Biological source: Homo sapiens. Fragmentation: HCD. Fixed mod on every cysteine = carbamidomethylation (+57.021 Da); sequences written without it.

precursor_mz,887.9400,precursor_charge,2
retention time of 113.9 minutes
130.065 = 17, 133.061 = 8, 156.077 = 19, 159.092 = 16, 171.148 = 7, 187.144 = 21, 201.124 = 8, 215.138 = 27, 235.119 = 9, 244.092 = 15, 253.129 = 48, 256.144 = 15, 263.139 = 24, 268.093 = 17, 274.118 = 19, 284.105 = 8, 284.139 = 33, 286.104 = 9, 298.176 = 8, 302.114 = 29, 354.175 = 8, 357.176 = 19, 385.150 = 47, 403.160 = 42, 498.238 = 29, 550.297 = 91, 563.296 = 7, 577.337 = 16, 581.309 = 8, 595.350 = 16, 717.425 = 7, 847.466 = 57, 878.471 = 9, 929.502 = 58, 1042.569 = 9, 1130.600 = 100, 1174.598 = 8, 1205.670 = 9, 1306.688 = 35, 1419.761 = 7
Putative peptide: DWTLEPWPSLPVTPH
How sure: highly likely
Calculated mass: 1773.8726 Da; Precursor error: -4.0 ppm; Share of listed intensity explained: 68%; Bonds covered: 8 of 14; Taxon: Homo sapiens; Residues the ladder does not order: D1-W2, L4-E5, P6-W7, P8-L10, P11-V12
Marked peaks:
156.077  y1
159.092  imm(W)
187.144  int(TL-CO)
201.124  int(SL)
215.138  int(TL)
235.119  y2-H2O
253.129  y2
256.144  int(PW-CO)
274.118  a2
284.105  b2-H2O
284.139  int(PW)
298.176  int(PSL)
302.114  b2
354.175  y3
385.150  b3-H2O
403.160  b3
498.238  b4-H2O
550.297  y5
581.309  int(PWPSL)
847.466  y8
1130.600  y10